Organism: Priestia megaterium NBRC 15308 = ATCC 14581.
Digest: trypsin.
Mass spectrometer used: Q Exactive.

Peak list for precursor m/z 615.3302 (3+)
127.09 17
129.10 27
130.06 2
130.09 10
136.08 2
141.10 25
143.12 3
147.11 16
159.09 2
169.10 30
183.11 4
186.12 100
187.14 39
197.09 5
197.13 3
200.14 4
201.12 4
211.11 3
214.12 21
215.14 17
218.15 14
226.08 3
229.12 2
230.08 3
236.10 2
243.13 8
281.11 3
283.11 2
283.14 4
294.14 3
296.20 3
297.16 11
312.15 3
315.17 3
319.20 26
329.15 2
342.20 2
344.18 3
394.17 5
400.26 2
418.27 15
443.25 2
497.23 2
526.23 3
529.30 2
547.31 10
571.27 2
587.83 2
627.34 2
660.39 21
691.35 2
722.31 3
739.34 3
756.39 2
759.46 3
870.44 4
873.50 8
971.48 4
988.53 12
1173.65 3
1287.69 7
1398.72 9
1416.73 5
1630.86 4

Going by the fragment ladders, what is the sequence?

Taking the precursor at m/z 615.3302 with its charge of 3+, we get a neutral mass of 1842.969 Da.

Start at 19.018 (water plus a proton) and follow the y series from the C-terminus:
y1 147.11: +128.09 = K
y2 218.15: +71.04 = A
y3 319.20: +101.05 = T
y4 418.27: +99.07 = V
y5 547.31: +129.04 = E
y6 660.39: +113.08 = L/I
y7 759.46: +99.07 = V
y8 873.50: +114.04 = N
y9 988.53: +115.03 = D
y11 1173.65: +185.12 = tentatively G + K, order unknown
y12 1287.69: +114.04 = N
y13 1416.73: +129.04 = E
y15 1630.86: +214.13 = tentatively L/I + T, order unknown
Difference between MH+ and the last y ion: 213.12 = tentatively G + R, or N + V, order unknown

b ladder, starting at 1.007 for a proton, read from the N-terminus:
b2 214.12: +213.11 = tentatively G + R, or N + V, order unknown
b3 315.17: +101.05 = T
b 971.48: +656.31 = unidentified residues

From b 315.17, y 1416.73 and the neutral mass: 113.08 = L/I

Together the steps give [213.11]TLEN[185.12]DNVLEVTAK, with each open stretch written as its mass. Leu and Ile weigh the same, so both are written L.

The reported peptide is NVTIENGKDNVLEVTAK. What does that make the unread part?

NV weighs 213.111, for the gap of 213.11.
GK weighs 185.116, for the gap of 185.12.
Its calculated mass is 1842.969 Da, and the precursor gives 1842.969.

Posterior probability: 0.99
Ions assigned: 129.10 y(1)-H2O, 130.09 y(1)-NH3, 147.11 y(1), 186.12 a(2), 187.14 TI-CO internal, 197.09 b(2)-NH3, 197.13 TI-H2O internal, 200.14 y(2)-H2O, 201.12 y(2)-NH3, 211.11 EV-H2O internal, 214.12 b(2), 215.14 TI internal, 218.15 y(2), 229.12 EV internal, 230.08 DN internal, 243.13 IE internal, 297.16 b(3)-H2O, 315.17 b(3), 319.20 y(3), 329.15 DNV internal, 342.20 VLE internal, 344.18 TIE internal, 400.26 y(4)-H2O, 418.27 y(4), 443.25 VTIE internal, 529.30 y(5)-H2O, 547.31 y(5), 660.39 y(6), 759.46 y(7), 873.50 y(8), 971.48 b(9), 988.53 y(9), 1173.65 y(11), 1287.69 y(12), 1398.72 y(13)-H2O, 1416.73 y(13), 1630.86 y(15)